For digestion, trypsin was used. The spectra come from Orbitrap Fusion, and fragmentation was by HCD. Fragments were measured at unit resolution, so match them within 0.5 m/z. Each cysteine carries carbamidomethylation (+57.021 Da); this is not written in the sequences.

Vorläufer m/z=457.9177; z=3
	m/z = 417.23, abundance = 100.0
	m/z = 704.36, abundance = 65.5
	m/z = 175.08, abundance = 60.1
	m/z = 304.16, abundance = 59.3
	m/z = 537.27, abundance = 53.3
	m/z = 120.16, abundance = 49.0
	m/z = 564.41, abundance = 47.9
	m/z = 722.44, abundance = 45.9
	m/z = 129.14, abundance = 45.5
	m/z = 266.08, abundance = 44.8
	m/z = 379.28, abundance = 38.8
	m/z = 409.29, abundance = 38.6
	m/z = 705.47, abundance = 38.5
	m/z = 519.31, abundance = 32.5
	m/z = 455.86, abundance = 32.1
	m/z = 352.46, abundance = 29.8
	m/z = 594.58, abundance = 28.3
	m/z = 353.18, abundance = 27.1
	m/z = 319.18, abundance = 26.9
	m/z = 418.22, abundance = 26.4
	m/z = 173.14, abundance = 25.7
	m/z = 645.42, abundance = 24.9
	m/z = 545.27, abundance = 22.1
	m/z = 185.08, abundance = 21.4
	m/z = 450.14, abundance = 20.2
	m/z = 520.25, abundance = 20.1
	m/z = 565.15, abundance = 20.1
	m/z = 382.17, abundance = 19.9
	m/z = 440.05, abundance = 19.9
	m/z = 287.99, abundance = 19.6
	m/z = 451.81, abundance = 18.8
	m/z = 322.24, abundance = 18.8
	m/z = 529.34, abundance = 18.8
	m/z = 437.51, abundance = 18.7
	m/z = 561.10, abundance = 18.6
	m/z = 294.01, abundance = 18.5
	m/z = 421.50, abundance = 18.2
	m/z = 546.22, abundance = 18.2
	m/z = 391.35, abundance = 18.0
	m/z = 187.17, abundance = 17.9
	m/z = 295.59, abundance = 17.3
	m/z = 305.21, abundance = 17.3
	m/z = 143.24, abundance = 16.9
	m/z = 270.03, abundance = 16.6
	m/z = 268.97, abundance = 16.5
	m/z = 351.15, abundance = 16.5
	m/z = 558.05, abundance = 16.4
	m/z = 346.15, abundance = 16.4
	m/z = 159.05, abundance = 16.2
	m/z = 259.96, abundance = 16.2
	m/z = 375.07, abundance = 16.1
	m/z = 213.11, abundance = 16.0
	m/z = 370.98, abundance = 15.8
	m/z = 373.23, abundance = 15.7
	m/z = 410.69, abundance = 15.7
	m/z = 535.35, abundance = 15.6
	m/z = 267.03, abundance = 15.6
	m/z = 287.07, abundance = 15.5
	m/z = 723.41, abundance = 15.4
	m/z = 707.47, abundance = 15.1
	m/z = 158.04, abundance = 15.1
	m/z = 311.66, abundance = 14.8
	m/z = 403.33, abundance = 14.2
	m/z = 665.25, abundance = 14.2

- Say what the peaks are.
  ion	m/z
y1	175.08
y2	304.16
y3	417.23
y4	564.41
y6	722.44
b2	129.14
b3	266.08
b4	379.28
b5	450.14
b6	537.27
b8	707.47
y1-NH3	158.04
imm. F	120.16
y6 M+1	723.41

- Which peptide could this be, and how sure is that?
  {"GAHLASIGTFLER": 0.99}

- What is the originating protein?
  LytTR family transcriptional regulator (Mchl_1734, B7KU92), residues 168 to 180.

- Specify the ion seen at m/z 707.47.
  The signal at m/z 707.47 is annotated b8: the first 8 residues (GAHLASIG), charge 1+.

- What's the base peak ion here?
  What appears at m/z 417.23 is y3, namely the last 3 residues (LER), charge 1+.

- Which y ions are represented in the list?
  y1, y2, y3, y4 and y6.